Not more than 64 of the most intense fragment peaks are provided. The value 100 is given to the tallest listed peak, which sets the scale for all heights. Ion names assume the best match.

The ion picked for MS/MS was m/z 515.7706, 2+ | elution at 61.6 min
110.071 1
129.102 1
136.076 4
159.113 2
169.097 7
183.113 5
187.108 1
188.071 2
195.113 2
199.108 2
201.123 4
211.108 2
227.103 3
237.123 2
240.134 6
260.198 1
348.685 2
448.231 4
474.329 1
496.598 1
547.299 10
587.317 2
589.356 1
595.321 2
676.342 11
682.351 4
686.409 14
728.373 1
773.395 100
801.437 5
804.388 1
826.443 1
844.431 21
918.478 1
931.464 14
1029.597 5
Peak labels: 159.113 = a2, 169.097 = b2-18, 187.108 = b2, 199.108 = internal PE-28, 227.103 = internal PE, 240.134 = b3-18, 448.231 = y3, 547.299 = y4, 676.342 = y5, 773.395 = y6, 826.443 = b8, 844.431 = y7, 931.464 = y8
Suggested sequence: VSAPEVSRW
Confidence: high, 99%
Next best: none in contention
Modified residues: none | Bonds covered: 7 of 8 | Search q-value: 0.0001 | Source protein: Ankyrin repeat and SOCS box protein 2 (ASB2, Q96Q27) | Location: 544-552 | Neutral mass: 1029.527 Da | Residues whose order the peaks leave open: S7-R8

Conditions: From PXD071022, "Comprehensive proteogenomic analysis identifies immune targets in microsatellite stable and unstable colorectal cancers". The biological source of the sample is Homo sapiens. Sample conditions: material: primary tumor tissue (colon); clinical group: colorectal adenocarcinoma; extract: HLA class I peptides (W6/32 immunoprecipitation). Data were acquired on peptides that had not been treated with a protease. MS/MS acquired on Orbitrap Ascend.